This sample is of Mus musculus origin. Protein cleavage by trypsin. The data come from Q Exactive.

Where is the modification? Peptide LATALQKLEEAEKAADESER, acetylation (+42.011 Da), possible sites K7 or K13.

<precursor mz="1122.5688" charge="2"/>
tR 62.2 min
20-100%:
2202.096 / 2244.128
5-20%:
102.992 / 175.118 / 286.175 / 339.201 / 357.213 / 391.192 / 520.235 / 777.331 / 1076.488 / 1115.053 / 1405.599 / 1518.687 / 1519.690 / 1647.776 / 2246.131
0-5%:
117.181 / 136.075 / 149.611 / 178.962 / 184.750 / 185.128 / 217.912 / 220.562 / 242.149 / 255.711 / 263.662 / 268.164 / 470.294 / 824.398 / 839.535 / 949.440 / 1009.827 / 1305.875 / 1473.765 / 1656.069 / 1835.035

Ion(s) y9 at 1076.488, y12 at 1405.599 and y13 at 1518.687: match for K13, no match for K7. With the modification at K13, the peptide reads LATALQKLEEAEK[Acetyl]AADESER.

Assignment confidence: high
Peak annotations:
- y1, 175.118
- b2, 185.128
- b3-H2O, 268.164
- b3, 286.175
- b4-H2O, 339.201
- b4, 357.213
- y3, 391.192
- b5, 470.294
- y4, 520.235
- y7, 777.331
- b8, 839.535
- y9, 1076.488
- y12, 1405.599
- y13, 1518.687
- y13 M+1, 1519.690
- parent, 2244.128